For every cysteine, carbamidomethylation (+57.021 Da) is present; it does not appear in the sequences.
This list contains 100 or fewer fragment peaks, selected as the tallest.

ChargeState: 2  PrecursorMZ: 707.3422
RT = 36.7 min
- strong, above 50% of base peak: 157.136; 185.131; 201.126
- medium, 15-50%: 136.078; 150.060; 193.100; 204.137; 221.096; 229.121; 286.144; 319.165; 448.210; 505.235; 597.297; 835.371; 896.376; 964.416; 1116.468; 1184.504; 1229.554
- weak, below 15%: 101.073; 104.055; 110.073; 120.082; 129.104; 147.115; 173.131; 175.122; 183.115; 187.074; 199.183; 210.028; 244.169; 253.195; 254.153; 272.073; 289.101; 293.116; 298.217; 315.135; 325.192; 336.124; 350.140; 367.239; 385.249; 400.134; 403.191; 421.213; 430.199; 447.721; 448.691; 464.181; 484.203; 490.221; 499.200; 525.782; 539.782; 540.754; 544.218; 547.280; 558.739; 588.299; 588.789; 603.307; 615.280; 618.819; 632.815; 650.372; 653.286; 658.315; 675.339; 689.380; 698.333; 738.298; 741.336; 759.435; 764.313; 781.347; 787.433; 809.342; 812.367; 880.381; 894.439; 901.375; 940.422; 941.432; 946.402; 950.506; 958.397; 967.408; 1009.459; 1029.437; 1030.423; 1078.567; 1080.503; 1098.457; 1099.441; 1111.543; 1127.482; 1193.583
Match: ALISAGHHYQDAM
Confidence: high
Other candidates: none close
Calculated mass: 1412.6507 Da
Share of listed intensity explained: 41%
Cleavages seen: 10 of 12
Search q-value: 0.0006
Neutral mass: 1412.670 Da
Specificity: one end was not made by the enzyme
Order not shown by the fragments: A1-L2, Y9-Q10
Interpreted peaks: imm(Q) at 101.073, imm(M) at 104.055, imm(H) at 110.073, imm(Y) at 136.078, y1 at 150.060, a2 at 157.136, b2 at 185.131, y2 at 221.096, b3 at 298.217, internal QDA at 315.135, y3 at 336.124, b4-H2O at 367.239, b4 at 385.249, internal AGHH at 403.191, b10++ at 539.782, internal HYQD at 544.218, y10++ at 558.739, b11-NH3++ at 588.789, b11++ at 597.297, y11++ at 615.280, b12++ at 632.815, b7 at 650.372, prec-H2O++ at 698.333, a8 at 759.435, y6 at 764.313, b8 at 787.433, y7 at 901.375, y8 at 958.397, y9 at 1029.437, b10 at 1078.567, y10-H2O at 1098.457, y10-NH3 at 1099.441, y10 at 1116.468, b11 at 1193.583, y11 at 1229.554

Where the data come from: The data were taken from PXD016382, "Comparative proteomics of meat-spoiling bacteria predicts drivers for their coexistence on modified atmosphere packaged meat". Conditions of this sample: material: bacterial cells; medium: meat simulation medium; time: exponential growth phase. Peptides were generated by digestion with trypsin. The instrument in this experiment was Q Exactive HF-X; ions were fragmented by HCD.